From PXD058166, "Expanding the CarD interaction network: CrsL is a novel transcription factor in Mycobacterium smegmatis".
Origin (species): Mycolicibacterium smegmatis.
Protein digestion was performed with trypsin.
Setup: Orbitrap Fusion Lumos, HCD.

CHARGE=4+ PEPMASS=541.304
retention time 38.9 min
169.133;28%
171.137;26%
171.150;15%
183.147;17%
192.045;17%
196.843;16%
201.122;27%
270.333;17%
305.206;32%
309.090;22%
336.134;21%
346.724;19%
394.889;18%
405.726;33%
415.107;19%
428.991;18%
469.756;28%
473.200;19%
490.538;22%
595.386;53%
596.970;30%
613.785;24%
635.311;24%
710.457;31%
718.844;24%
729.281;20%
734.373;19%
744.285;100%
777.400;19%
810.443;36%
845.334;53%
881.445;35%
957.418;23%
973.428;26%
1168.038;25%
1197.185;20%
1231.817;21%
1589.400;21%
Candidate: RGNADDDTKPVGLLTHIVLK
Certainty: 90%
Runners-up: none close
Modified residues: none | Bond coverage: 6 of 19 | Source protein: Pre-mycofactocin glycosyltransferase (mftF, A0QSC1) | Position in protein: 421-440 | Organism: Mycolicibacterium smegmatis | Order taken from the database: R1-D7, P10-G12, H16-K20
Peak assignments: 305.206 y5^2+ | 710.457 y6 | 595.386 y11^2+ | 744.285 b7 | 845.334 b8 | 973.428 b9 | 613.785 b12^2+ | 777.400 b15^2+ | 346.724 y6-H2O^2+